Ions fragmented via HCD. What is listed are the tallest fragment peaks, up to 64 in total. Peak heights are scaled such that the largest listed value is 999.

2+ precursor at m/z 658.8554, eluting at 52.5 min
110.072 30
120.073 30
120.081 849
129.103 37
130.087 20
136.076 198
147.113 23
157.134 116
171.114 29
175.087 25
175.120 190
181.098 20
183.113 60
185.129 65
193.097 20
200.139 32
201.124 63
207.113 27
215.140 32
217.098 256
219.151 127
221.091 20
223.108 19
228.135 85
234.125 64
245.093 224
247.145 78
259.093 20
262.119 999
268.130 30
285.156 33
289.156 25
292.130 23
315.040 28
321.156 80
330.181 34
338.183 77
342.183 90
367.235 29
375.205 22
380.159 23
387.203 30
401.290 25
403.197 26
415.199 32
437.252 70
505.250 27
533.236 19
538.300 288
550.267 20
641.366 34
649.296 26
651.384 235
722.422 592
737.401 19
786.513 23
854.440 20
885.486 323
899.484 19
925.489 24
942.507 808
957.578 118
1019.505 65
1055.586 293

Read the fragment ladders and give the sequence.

A neutral mass of 1315.696 Da follows from the precursor at m/z 658.8554 with charge 2+.

Beginning at water plus a proton (19.018), read the y ions from the C-terminus:
y1 175.120: +156.102 = R
y2 338.183: +163.063 = Y
y3 437.252: +99.069 = V
y4 538.300: +101.048 = T
y5 651.384: +113.084 = L/I
y6 722.422: +71.038 = A
y7 885.486: +163.064 = Y
y8 942.507: +57.021 = G
y9 1055.586: +113.079 = L/I
The gap from the last y ion to the whole peptide (MH+) is 261.12, which corresponds to a gap that may be F + N (this step gives no order)

b ladder, starting at 1.007 for a proton, read from the N-terminus:
b2 262.119: +261.112 = a gap that may be F + N (this step gives no order)
b3 375.205: +113.086 = L/I

These steps get as far as [261.112]LGYALTVYR, leaving the gaps open. L is written for L/I.

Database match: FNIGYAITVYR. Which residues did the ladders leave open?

261.112: FN, 261.111 by calculation
Its calculated mass is 1315.692 Da, and the precursor gives 1315.696.

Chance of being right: 99%
Annotated peaks: 262.119 [b(2)] | 120.081 [imm F] | 942.507 [y(8)] | 722.422 [y(6)] | 885.486 [y(7)] | 1055.586 [y(9)] | 538.300 [y(4)] | 651.384 [y(5)] | 245.093 [b(2)-NH3] | 136.076 [imm Y] | 175.120 [y(1)] | 157.134 [int AI-CO] | 228.135 [int NI] | 321.156 [y(2)-NH3] | 338.183 [y(2)] | 437.252 [y(3)] | 185.129 [int AI] | 234.125 [a(2)] | 201.124 [int TV] | 183.113 [int TV-H2O] | 285.156 [int NIG] | 415.199 [b(4)-NH3] | 215.140 [int IT] | 200.139 [int NI-CO] | 171.114 [int IG] | 649.296 [b(6)-NH3] | 925.489 [y(8)-NH3] | 292.130 [int GYA] | 375.205 [b(3)] | 221.091 [int GY] | 193.097 [int GY-CO]